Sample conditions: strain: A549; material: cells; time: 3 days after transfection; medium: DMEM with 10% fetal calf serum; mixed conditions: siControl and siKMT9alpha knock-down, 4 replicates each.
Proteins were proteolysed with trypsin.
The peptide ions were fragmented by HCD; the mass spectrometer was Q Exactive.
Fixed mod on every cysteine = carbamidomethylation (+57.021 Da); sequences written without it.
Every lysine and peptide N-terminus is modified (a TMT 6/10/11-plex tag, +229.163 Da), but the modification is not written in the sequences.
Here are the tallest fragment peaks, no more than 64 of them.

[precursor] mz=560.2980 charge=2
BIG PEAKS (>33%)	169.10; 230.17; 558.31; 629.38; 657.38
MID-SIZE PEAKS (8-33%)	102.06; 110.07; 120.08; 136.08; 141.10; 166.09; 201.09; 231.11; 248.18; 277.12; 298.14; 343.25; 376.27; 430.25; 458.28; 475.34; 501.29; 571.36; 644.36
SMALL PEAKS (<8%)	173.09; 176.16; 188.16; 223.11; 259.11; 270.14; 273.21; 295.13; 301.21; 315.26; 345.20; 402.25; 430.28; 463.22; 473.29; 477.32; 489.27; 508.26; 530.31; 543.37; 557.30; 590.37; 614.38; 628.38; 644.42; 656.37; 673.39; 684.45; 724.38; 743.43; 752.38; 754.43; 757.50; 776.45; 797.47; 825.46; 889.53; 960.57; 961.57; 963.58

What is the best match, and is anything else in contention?
AEAGVPAEF (confident)

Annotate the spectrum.
102.06 [immonium E], 120.08 [immonium F], 141.10 [int(PA-28)], 166.09 [y1], 169.10 [int(PA)], 173.09 [int(EA-28)], 201.09 [int(EA)], 230.17 [whole tag], 273.21 [a1], 277.12 [y2-18], 295.13 [y2], 298.14 [int(PAE)], 301.21 [b1], 402.25 [a2], 430.25 [b2], 463.22 [y4], 473.29 [a3], 501.29 [b3], 530.31 [a4], 558.31 [b4], 629.38 [a5], 657.38 [b5], 754.43 [b6], 797.47 [a7], 825.46 [b7]

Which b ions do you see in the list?
b1, b2, b3, b4, b5, b6 and b7.